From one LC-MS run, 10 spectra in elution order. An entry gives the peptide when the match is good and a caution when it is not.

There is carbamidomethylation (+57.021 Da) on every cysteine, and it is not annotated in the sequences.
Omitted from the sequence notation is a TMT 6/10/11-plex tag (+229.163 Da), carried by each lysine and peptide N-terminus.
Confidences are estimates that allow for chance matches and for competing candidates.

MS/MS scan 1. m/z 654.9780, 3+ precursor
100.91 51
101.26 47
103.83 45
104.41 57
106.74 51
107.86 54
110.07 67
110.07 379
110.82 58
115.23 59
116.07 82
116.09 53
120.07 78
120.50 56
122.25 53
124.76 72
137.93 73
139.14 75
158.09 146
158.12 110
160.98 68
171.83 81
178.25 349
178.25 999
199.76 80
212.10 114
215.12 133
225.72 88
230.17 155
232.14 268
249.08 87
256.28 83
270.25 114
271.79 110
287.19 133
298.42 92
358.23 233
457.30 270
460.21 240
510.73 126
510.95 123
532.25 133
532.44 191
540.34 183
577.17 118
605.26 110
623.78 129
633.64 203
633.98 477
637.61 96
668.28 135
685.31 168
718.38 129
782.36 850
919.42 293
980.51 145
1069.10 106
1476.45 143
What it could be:
1. GAVM[+15.9949]NPNDHPH[+15.9949]GGGEGR, favoured, 75%
Annotated peaks: y2 at 232.14, y6 at 532.25, y7 at 685.31, y8 at 782.36, y9 at 919.42, y9(2+) at 460.21, b1 at 287.19, b2 at 358.23, b3 at 457.30, b5 at 718.38, y1-17 at 158.09, y2-17 at 215.12, y7-17 at 668.28, b4-64 at 540.34, b8-64 at 980.51, parent-64(3+) at 633.64, immonium H at 110.07, intact tag at 230.17

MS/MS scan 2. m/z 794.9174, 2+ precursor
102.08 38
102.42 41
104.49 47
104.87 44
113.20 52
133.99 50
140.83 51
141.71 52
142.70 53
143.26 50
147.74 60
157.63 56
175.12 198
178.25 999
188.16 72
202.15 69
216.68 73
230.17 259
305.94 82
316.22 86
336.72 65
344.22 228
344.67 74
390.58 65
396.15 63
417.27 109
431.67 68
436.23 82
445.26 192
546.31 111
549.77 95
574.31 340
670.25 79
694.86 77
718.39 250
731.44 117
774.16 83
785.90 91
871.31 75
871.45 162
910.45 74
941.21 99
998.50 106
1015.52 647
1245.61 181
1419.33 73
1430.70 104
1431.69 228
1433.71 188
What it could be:
1. NTEPAEGTSANIR, favoured, 75%
Annotated peaks: y1 at 175.12, y7 at 718.39, y10 at 1015.52, y12 at 1245.61, b1 at 344.22, b2 at 445.26, b3 at 574.31, b6 at 871.45, y10-17 at 998.50, b7-18 at 910.45, a1 at 316.22, a2 at 417.27, a3 at 546.31, parent-18(2+) at 785.90, intact tag at 230.17

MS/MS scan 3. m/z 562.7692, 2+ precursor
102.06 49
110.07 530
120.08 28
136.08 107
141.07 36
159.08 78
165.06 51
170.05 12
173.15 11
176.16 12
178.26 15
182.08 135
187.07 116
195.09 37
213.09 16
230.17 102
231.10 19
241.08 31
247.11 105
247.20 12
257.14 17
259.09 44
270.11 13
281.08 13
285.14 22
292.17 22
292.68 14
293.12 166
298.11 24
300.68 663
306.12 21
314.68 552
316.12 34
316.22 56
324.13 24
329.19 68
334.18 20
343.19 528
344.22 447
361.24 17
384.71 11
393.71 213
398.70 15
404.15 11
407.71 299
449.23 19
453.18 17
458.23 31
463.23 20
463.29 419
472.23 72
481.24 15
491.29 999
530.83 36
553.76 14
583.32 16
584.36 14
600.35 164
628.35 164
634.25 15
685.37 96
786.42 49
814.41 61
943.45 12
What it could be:
1. NFHGEEY, probable, 95%
Annotated peaks: y1 at 182.08, y5 at 634.25, b1 at 344.22, b2 at 491.29, b3 at 628.35, b4 at 685.37, b4(2+) at 343.19, b5 at 814.41, b5(2+) at 407.71, b6 at 943.45, b6(2+) at 472.23, y2-18 at 293.12, b4-18(2+) at 334.18, b5-18(2+) at 398.70, b6-18(2+) at 463.23, a1 at 316.22, a2 at 463.29, a3 at 600.35, a5 at 786.42, parent-18(2+) at 553.76, internal GE-28 at 159.08, internal GE at 187.07, internal HG at 195.09, internal EE-28 at 231.10, internal EE-18 at 241.08, internal FH-28 at 257.14, internal EE at 259.09, internal FH at 285.14, internal GEE-18 at 298.11, internal HGE-18 at 306.12, internal GEE at 316.12, internal HGE at 324.13, internal HGEE at 453.18, immonium E at 102.06, immonium H at 110.07, immonium F at 120.08, immonium Y at 136.08, intact tag at 230.17

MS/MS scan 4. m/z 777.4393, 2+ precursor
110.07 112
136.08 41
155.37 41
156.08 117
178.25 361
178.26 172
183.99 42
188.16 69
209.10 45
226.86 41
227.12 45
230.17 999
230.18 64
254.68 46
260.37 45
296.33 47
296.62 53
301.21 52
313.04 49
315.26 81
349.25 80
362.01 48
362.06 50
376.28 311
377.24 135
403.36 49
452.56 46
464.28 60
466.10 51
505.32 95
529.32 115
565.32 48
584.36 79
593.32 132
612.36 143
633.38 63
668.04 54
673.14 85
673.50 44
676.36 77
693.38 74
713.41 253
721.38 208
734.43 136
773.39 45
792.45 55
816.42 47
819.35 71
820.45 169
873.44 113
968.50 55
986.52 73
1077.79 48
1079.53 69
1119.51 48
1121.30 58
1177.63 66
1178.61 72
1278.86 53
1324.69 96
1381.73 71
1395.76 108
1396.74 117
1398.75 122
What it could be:
1. FSQ[+0.9840]QVTQEK, secure, 98%
Annotated peaks: y1 at 376.28, y2 at 505.32, y3 at 633.38, y4 at 734.43, y8 at 1177.63, b1 at 377.24, b2 at 464.28, b3 at 593.32, b4 at 721.38, b5 at 820.45, b8 at 1178.61, a1 at 349.25, a3 at 565.32, a4 at 693.38, a5 at 792.45, intact tag at 230.17

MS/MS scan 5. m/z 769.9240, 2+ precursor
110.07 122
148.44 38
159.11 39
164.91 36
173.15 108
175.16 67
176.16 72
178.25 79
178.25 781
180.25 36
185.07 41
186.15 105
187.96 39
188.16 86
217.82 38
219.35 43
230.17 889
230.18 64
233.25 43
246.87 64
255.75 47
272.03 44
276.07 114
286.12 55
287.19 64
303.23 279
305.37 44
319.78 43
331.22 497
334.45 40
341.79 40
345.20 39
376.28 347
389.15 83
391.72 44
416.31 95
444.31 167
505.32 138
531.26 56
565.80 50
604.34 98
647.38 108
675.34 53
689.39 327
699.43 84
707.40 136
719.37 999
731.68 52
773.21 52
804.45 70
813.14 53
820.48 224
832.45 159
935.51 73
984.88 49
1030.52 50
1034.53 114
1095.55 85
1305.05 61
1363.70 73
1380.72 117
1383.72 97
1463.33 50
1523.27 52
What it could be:
1. TICDIW[+15.9949]EK, probable, 90%
Annotated peaks: y1 at 376.28, y2 at 505.32, y3 at 707.40, y4 at 820.48, y5 at 935.51, y6 at 1095.55, b1 at 331.22, b2 at 444.31, b3 at 604.34, b4 at 719.37, b5 at 832.45, b6 at 1034.53, y3-18 at 689.39, a1 at 303.23, a2 at 416.31, a5 at 804.45, internal CD at 276.07, internal ICD at 389.15, intact tag at 230.17

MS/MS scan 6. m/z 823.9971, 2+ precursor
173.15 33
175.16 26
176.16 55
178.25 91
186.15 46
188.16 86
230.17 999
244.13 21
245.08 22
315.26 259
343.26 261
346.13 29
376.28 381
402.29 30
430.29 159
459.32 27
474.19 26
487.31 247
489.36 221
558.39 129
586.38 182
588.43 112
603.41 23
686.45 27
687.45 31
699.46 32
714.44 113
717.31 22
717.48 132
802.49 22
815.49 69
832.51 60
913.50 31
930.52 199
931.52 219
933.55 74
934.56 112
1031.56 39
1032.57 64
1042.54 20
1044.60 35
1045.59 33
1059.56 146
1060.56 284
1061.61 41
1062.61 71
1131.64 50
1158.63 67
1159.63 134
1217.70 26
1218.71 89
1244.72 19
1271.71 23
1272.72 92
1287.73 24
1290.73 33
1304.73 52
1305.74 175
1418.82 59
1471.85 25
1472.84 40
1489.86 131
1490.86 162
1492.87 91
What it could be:
1. ISGVQTDEVLK, secure, 99%
Annotated peaks: y1 at 376.28, y2 at 489.36, y3 at 588.43, y4 at 717.48, y5 at 832.51, y6 at 933.55, y7 at 1061.61, y9 at 1217.70, y10 at 1304.73, b1 at 343.26, b2 at 430.29, b3 at 487.31, b4 at 586.38, b5 at 714.44, b6 at 815.49, b7 at 930.52, b8 at 1059.56, b9 at 1158.63, b10 at 1271.71, y4-18 at 699.46, b8-17 at 1042.54, a1 at 315.26, a2 at 402.29, a3 at 459.32, a4 at 558.39, a5 at 686.45, a8 at 1031.56, internal SGV at 244.13, internal DE at 245.08, internal TDE at 346.13, internal QTDE at 474.19, intact tag at 230.17, b7 isotope at 931.52

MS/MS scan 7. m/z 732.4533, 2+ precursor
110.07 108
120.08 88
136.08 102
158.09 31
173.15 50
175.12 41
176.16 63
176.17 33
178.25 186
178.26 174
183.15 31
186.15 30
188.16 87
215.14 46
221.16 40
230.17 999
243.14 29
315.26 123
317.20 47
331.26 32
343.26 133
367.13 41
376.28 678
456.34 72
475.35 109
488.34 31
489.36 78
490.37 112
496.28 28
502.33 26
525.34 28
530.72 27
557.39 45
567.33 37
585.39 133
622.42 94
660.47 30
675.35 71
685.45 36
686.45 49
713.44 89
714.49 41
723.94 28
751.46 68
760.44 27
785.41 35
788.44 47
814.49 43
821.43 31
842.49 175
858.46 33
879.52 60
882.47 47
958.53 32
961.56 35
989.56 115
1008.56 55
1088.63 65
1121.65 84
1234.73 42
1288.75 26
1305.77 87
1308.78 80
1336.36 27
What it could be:
1. LLEQEFVK, secure, 99%
Annotated peaks: y1 at 376.28, y2 at 475.35, y3 at 622.42, y4 at 751.46, y5 at 879.52, y6 at 1008.56, y7 at 1121.65, b1 at 343.26, b2 at 456.34, b3 at 585.39, b4 at 713.44, b5 at 842.49, b6 at 989.56, b7 at 1088.63, a1 at 315.26, a3 at 557.39, a4 at 685.45, a5 at 814.49, a6 at 961.56, parent-17(2+) at 723.94, immonium F at 120.08, intact tag at 230.17

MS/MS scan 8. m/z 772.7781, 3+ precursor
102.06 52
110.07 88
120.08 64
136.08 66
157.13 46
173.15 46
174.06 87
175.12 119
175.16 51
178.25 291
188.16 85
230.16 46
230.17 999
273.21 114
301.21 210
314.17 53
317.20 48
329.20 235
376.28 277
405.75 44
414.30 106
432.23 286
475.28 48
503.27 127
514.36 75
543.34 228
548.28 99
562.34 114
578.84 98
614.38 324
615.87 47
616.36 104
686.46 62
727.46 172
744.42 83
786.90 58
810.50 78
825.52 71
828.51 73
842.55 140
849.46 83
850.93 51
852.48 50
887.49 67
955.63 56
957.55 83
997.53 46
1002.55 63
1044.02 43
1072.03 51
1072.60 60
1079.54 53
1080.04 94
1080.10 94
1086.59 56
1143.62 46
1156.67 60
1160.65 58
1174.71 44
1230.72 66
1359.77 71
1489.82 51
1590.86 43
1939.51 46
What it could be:
1. AIEALTEEGW[+31.9898]LGVKPGR, probable, 90%
Annotated peaks: y1 at 175.12, y3 at 329.20, y4 at 686.46, y6 at 842.55, y7 at 955.63, y9 at 1230.72, y9(2+) at 615.87, y10 at 1359.77, y14(2+) at 887.49, b1 at 301.21, b2 at 414.30, b3 at 543.34, b4 at 614.38, b5 at 727.46, b6 at 828.51, b7 at 957.55, b8 at 1086.59, b9 at 1143.62, y6-17 at 825.52, y8-17 at 1156.67, y8-17(2+) at 578.84, b6-18 at 810.50, a1 at 273.21, internal IEA at 314.17, internal GVK at 514.36, immonium E at 102.06, intact tag at 230.17

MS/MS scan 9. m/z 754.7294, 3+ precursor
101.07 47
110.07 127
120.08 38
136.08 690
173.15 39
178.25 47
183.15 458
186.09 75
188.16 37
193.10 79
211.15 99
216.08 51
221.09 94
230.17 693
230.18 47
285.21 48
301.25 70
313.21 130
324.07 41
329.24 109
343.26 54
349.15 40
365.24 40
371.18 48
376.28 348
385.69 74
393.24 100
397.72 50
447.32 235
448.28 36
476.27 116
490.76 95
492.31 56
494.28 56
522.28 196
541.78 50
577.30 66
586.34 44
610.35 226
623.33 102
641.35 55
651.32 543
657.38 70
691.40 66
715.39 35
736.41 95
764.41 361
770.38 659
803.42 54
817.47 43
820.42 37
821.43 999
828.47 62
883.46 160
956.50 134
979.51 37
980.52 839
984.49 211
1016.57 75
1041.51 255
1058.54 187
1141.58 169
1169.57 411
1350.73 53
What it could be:
1. YEELGYGQLPICM[+31.9898]AK, probable, 90%
Annotated peaks: y1 at 376.28, y2 at 447.32, y3 at 610.35, y4 at 770.38, y4(2+) at 385.69, y5 at 883.46, y6 at 980.52, y6(2+) at 490.76, b1 at 393.24, b2 at 522.28, b3 at 651.32, b4 at 764.41, b5 at 821.43, b6 at 984.49, b7 at 1041.51, b8 at 1169.57, b5-18 at 803.42, a1 at 365.24, a2 at 494.28, a3 at 623.33, a4 at 736.41, a6 at 956.50, a8 at 1141.58, internal LP-28 at 183.15, internal GQ at 186.09, internal GY-28 at 193.10, internal LP at 211.15, internal GY at 221.09, internal CM[+31.9898] at 324.07, internal YGQ at 349.15, internal PIC at 371.18, immonium Q at 101.07, immonium Y at 136.08, intact tag at 230.17

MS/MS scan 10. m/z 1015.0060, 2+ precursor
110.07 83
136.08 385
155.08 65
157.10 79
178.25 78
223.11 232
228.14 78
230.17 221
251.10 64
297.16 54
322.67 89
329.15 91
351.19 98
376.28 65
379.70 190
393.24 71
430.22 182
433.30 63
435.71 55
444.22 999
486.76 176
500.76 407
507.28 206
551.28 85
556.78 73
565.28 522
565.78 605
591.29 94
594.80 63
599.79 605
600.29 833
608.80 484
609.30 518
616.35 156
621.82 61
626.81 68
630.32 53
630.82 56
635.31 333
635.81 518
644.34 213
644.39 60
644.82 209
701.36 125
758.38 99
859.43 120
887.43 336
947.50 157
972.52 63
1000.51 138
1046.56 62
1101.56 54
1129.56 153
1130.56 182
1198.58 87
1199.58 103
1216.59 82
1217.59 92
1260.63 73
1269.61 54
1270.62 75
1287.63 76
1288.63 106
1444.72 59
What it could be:
1. YNHGGELESAVGVASYF, secure, 99%
Annotated peaks: y2 at 329.15, b1 at 393.24, b2 at 507.28, b3 at 644.34, b4 at 701.36, b5 at 758.38, b6 at 887.43, b7 at 1000.51, b8 at 1129.56, b8(2+) at 565.28, b9 at 1216.59, b9(2+) at 608.80, b10 at 1287.63, b9-18 at 1198.58, b9-18(2+) at 599.79, b10-18 at 1269.61, b10-18(2+) at 635.31, a3 at 616.35, a6 at 859.43, a7 at 972.52, a8 at 1101.56, internal AVG at 228.14, immonium H at 110.07, immonium Y at 136.08, intact tag at 230.17, b8(2+) isotope at 565.78, b9-18(2+) isotope at 600.29, b9(2+) isotope at 609.30, b10-18(2+) isotope at 635.81, b8 isotope at 1130.56, b9-18 isotope at 1199.58, b9 isotope at 1217.59, b10-18 isotope at 1270.62, b10 isotope at 1288.63

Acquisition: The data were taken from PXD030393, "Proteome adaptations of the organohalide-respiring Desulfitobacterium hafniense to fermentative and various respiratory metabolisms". Sample source (organism): Desulfitobacterium hafniense DCB-2. Experimental condition: strain: DCB-2; material: cells; extract: OFF-Gel peptide fraction; fraction: 02. Digestion was done with trypsin. Spectra from Orbitrap Fusion Lumos, fragmentation method HCD.